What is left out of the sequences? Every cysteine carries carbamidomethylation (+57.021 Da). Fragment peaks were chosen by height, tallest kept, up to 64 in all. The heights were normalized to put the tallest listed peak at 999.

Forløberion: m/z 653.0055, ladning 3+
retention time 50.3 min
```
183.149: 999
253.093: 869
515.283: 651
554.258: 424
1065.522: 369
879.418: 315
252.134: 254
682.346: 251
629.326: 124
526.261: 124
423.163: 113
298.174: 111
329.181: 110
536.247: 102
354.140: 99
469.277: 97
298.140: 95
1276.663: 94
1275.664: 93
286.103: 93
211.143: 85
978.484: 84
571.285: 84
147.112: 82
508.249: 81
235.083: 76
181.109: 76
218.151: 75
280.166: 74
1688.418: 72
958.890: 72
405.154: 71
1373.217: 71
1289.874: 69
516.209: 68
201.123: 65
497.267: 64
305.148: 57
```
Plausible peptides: {"HDTSLKPISVSYNPAT[Formyl]AK": 0.85}
Theoretical neutral mass: 1955.9953 Da
Intensity explained: 83%
Species: Homo sapiens
Measured neutral mass: 1955.995 Da
Residues the ladder does not order: H1-D2, S4-L5, P7-I8, S11-Y12, P14-T16
Assignments: 147.112: y(1), 218.151: y(2), 515.283: y(5), 629.326: y(6), 879.418: y(8), 978.484: y(9), 1065.522: y(10), 1275.664: y(12), 253.093: b(2), 354.140: b(3), 554.258: b(5), 682.346: b(6), 201.123: y(2)-NH3, 329.181: y(3)-H2O, 497.267: y(5)-H2O, 235.083: b(2)-H2O, 423.163: b(4)-H2O, 536.247: b(5)-H2O, 526.261: a(5), 183.149: PI-CO internal, 211.143: PI internal, 280.166: PIS-H2O internal, 298.140: PAT[Formyl] internal, 298.174: PIS internal, 1276.663: y(12) iso1

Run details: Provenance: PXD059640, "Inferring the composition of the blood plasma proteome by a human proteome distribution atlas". Taxon: Homo sapiens. The proteins underwent trypsin digestion. Which instrument and fragmentation? Q Exactive and HCD.